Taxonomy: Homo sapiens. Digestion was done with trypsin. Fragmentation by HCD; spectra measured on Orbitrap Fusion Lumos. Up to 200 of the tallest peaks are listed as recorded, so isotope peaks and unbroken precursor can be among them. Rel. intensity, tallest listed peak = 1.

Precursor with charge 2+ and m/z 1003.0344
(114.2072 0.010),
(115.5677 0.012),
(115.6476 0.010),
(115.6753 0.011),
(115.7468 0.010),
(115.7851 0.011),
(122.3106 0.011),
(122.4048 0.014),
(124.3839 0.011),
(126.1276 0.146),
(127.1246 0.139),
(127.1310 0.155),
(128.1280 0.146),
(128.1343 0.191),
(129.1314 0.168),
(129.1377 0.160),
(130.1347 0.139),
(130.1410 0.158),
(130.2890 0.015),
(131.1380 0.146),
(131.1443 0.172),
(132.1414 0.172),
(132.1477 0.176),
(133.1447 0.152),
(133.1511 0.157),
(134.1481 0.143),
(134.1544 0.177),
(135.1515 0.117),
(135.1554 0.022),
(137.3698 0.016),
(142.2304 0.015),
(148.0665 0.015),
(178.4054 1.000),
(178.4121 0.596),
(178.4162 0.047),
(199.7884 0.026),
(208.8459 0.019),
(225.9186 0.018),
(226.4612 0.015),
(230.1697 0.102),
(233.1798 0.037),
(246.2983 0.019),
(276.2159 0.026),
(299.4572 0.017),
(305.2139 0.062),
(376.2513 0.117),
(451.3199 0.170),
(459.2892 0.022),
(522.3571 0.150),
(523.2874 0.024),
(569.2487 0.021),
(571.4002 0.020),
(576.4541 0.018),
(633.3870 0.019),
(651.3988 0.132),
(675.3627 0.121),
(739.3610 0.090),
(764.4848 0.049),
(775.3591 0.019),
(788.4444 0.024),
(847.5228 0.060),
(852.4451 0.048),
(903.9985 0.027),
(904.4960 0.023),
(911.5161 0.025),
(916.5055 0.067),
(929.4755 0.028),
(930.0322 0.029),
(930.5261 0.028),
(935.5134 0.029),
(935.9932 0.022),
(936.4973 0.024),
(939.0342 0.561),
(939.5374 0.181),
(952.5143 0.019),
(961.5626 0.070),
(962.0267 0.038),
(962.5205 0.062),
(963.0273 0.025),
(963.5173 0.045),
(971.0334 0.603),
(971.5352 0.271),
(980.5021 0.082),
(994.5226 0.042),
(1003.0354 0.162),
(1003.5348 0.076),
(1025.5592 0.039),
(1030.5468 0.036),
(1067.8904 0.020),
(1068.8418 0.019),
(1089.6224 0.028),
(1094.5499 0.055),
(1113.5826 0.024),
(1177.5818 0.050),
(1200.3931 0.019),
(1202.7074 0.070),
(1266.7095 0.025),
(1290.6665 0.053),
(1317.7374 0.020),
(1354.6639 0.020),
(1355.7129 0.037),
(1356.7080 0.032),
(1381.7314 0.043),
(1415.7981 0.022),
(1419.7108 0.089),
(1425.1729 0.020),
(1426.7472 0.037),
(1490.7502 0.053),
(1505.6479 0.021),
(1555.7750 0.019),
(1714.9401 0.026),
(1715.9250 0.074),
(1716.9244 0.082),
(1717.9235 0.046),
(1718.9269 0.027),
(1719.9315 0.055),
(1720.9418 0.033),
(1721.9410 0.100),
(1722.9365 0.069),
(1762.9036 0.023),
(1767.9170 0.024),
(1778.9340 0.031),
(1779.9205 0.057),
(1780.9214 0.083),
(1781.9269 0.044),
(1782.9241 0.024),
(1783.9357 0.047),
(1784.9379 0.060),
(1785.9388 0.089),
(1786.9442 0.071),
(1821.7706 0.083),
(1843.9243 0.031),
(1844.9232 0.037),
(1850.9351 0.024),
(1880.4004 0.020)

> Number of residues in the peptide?
12 residues in total.

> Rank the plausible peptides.
[+304.2071]-AM[+15.9949]TDLQNM[+15.9949]LEAK[+304.2071], 0.99

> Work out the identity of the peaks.
126.1276 tag reporter; 127.1246 tag reporter; 127.1310 tag reporter; 128.1280 tag reporter; 128.1343 tag reporter; 129.1314 tag reporter; 129.1377 tag reporter; 130.1347 tag reporter; 130.1410 tag reporter; 131.1380 tag reporter; 131.1443 tag reporter; 132.1414 tag reporter; 132.1477 tag reporter; 133.1447 tag reporter; 133.1511 tag reporter; 134.1481 tag reporter; 134.1544 tag reporter; 135.1515 tag reporter; 135.1554 tag reporter; 305.2139 intact tag; 376.2513 b1; 451.3199 y1; 459.2892 b2-CH4SO; 522.3571 y2; 523.2874 b2; 633.3870 y3-H2O; 651.3988 y3; 675.3627 b4-CH4SO; 739.3610 b4; 764.4848 y4; 788.4444 b5-CH4SO; 847.5228 y5-CH4SO; 852.4451 b5; 911.5161 y5; 916.5055 b6-CH4SO; 952.5143 a6; 961.5626 y6-CH4SO; 971.0334 prec-CH4SO++; 971.5352 prec-CH4SO++ M+1; 980.5021 b6; 994.5226 prec-NH3++; 1003.0354 prec++; 1003.5348 prec++ M+1; 1025.5592 y6; 1030.5468 b7-CH4SO; 1089.6224 y7-CH4SO; 1094.5499 b7; 1177.5818 b8-CH4SO; 1202.7074 y8-CH4SO; 1266.7095 y8; 1290.6665 b9-CH4SO; 1317.7374 y9-CH4SO; 1354.6639 b9; 1381.7314 y9; 1419.7108 b10-CH4SO; 1490.7502 b11-CH4SO